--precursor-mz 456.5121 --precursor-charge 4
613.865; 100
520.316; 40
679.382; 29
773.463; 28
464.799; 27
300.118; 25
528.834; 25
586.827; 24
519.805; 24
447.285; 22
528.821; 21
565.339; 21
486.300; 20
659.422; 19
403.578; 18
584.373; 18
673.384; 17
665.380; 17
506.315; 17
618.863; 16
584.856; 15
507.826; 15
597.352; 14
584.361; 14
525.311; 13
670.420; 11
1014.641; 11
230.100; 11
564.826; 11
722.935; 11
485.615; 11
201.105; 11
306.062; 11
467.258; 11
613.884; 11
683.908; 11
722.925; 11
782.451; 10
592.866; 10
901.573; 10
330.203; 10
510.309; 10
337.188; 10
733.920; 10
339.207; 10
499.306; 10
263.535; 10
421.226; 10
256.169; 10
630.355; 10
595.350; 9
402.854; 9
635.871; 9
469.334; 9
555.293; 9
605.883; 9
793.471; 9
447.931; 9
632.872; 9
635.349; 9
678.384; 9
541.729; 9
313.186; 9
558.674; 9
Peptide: TAPVPMPDLKNVRSKIG
Certainty: very strong, 99%
Mods: none
Share of listed intensity explained: 25%
Protein match: Microtubule-associated protein tau (Mapt, P10637)
Location: 537-553
Species: Mus musculus
Observed mass: 1822.019 Da
Residues whose order the peaks leave open: T1-V4, L9-K10, V12-G17
Ions assigned:
y6: 659.422
y7: 773.463
y9: 1014.641
y9(2+): 507.826
y10(2+): 565.339
y11(2+): 613.865
y12(2+): 679.382
y13(3+): 485.615
y9-17(2+): 499.306

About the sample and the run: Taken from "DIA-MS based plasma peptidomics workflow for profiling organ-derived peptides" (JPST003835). Derived from Mus musculus. No enzymatic digestion preceded the measurement of these peptides. MS used: timsTOF HT.